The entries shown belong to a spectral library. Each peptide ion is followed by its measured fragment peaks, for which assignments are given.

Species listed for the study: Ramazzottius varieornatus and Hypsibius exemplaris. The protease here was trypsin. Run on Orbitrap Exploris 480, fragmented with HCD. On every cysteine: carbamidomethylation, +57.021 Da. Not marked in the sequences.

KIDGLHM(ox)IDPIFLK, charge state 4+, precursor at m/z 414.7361
153.1998: 4
183.1490: 16 (internal-PI-CO)
196.0616: 5
197.1641: 5
202.1069: 10
211.1441: 9 (internal-PI)
233.1640: 36 (internal-IF-CO)
242.1871: 5 (b2)
260.1969: 32 (y2)
261.1274: 5 (internal-M(ox)I)
261.1603: 11 (internal-IF)
272.1760: 10
272.4973: 7
285.1014: 5 (internal-HM(ox))
294.1811: 10
299.5053: 10
300.1789: 9
309.2063: 9 (y5^2)
318.6928: 7
332.6929: 20 (b6^2)
356.2091: 9
358.2123: 6 (internal-PIF)
374.2144: 5
376.1574: 7 (internal-M(ox)ID)
398.1981: 5
406.2103: 52 (b7^2)
407.1993: 3
407.2653: 79 (y3)
448.7554: 15
462.7525: 12 (b8^2)
463.2547: 14
480.2560: 5
488.2650: 23 (y8-NH3^2)
497.2629: 12
511.2603: 8 (b9-H2O^2)
511.7542: 15 (b9-NH3^2)
520.2656: 100 (b9^2)
520.3493: 7 (y4)
527.3214: 7 (b5)
528.2866: 15
529.2834: 9
568.7949: 5 (b10^2)
569.2900: 6
570.2354: 6
617.4055: 11 (y5)
664.3809: 12 (b6)
683.3137: 7
714.3592: 7
715.3675: 8
734.3361: 5
798.3526: 13
811.4060: 5 (b7)
847.4421: 6
911.4250: 8
924.5077: 7 (b8)
1040.5444: 5
Probability: 99%

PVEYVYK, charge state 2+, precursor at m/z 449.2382
102.0547: 8 (immonium E)
110.0715: 26
120.0810: 7
129.1023: 52 (y1-H2O)
130.0658: 5
130.0863: 24 (y1-NH3)
136.0755: 47 (immonium Y)
147.1129: 36 (y1)
155.1552: 4
158.0947: 4
169.1334: 100 (a2)
171.1488: 18
175.1194: 10
183.1500: 8
197.1281: 34 (b2)
229.1194: 8 (internal-VE)
235.1441: 8 (internal-YV-CO)
251.6737: 4
260.7607: 4
263.1379: 7 (internal-YV)
265.1194: 8 (internal-EY-CO)
285.1338: 8
290.1717: 4
293.1132: 16 (internal-EY)
310.1766: 47 (y2)
326.1717: 17 (b3)
343.2049: 8
359.2421: 8
370.1960: 14
374.1705: 7 (internal-VEY-H2O)
392.1807: 35 (internal-VEY)
399.1765: 3
409.2447: 11 (y3)
425.2381: 4
425.7026: 4
442.2712: 18
461.2397: 6 (a4)
474.2630: 4
478.2318: 14
489.2346: 26 (b4)
491.2493: 4 (internal-VEYV)
513.3416: 6
527.7715: 8
528.2703: 8
539.3016: 6
541.3311: 11
560.3074: 6 (a5)
572.3092: 16 (y4)
579.3365: 6
588.3051: 8 (b5)
602.3279: 10
609.2968: 4
640.4029: 6
644.3339: 6
678.4062: 6
683.3424: 7 (y5-H2O)
701.3484: 46 (y5)
739.3853: 9
800.4221: 45 (y6)
Probability: 99%

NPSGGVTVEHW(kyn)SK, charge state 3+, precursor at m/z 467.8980
147.1129: 20 (y1)
157.0974: 17 (internal-GV)
167.0816: 31
173.1291: 32 (internal-VT-CO)
184.1081: 24 (a2)
195.0761: 67 (b2-NH3)
196.0601: 18
201.1244: 31 (internal-VT)
202.0829: 17 (internal-SGG)
212.1022: 28 (b2)
233.1636: 44
234.1444: 36 (y2)
240.0990: 16
252.0980: 33
259.0754: 31
273.1558: 20
328.1431: 28 (internal-HW(kyn))
337.1144: 17
395.1962: 25 (y6^2)
400.8553: 25
401.1962: 23
407.1960: 16 (y3-NH3)
418.7074: 15
422.7817: 14
424.2180: 29 (y3)
427.2121: 19
429.8841: 30 (y12^3)
430.2161: 56
445.7216: 100 (y7^2)
450.5434: 15
450.8731: 17
456.5478: 49
464.3279: 15
475.3557: 14
484.2525: 16
495.2565: 20 (y8^2)
523.7682: 44 (y9^2)
530.3054: 20
543.2750: 25 (y4-H2O)
546.3038: 19
561.2815: 33 (y4)
579.2468: 22
595.7982: 17 (y11^2)
600.7800: 18
642.3215: 15
657.3135: 16
659.3492: 50
672.3149: 27 (y5-H2O)
675.3391: 35
676.3793: 18
690.3214: 76 (y5)
789.3954: 50 (y6)
890.4322: 58 (y7)
Probability: 90%

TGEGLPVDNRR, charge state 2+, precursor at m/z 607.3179
131.0813: 6 (a2)
143.1172: 4
159.0764: 24 (b2)
169.1332: 3
175.1189: 39 (y1)
187.0713: 20 (internal-GE)
223.1347: 11
227.1394: 4
244.0927: 12 (internal-GEG)
270.1088: 3 (b3-H2O)
271.1508: 3 (internal-NR)
272.1619: 4
288.1189: 12 (b3)
289.1612: 7
294.1800: 3
311.1712: 3
312.1555: 16 (internal-PVD)
327.1297: 9 (b4-H2O)
329.1817: 7
331.2193: 3 (y2)
345.1404: 40 (b4)
356.1816: 9
357.1785: 3 (internal-GEGL)
370.1962: 14 (y6-NH3^2)
378.7094: 66 (y6^2)
386.2026: 3
412.2191: 10
413.2047: 7
422.2019: 4
427.2527: 3 (y3-H2O)
428.2375: 12 (y3-NH3)
430.2296: 42 (a5)
435.2527: 6 (y7^2)
440.2137: 18 (b5-H2O)
445.2633: 54 (y3)
458.2243: 21 (b5)
463.7621: 66 (y8^2)
519.2759: 3 (y9-H2O^2)
528.2837: 11 (y9^2)
543.2617: 8 (y4-NH3)
556.7931: 12 (y10^2)
560.2865: 6 (y4)
582.3007: 12 (internal-PVDNR)
583.2968: 3
585.3047: 49
589.8036: 4
598.3123: 25 (precursor-H2O^2)
642.3354: 5 (y5-NH3)
696.3810: 8
714.3901: 11
721.3793: 3
722.3629: 3
738.4012: 27 (y6-H2O)
739.3861: 100 (y6-NH3)
756.4112: 46 (y6)
769.3751: 10 (b8)
770.3959: 3
852.4682: 5 (y7-NH3)
908.5044: 3 (y8-H2O)
909.4896: 14 (y8-NH3)
926.5145: 4 (y8)
1038.5288: 3 (y9-NH3)
1039.5149: 11 (b10)
1057.5281: 19
Probability: 99%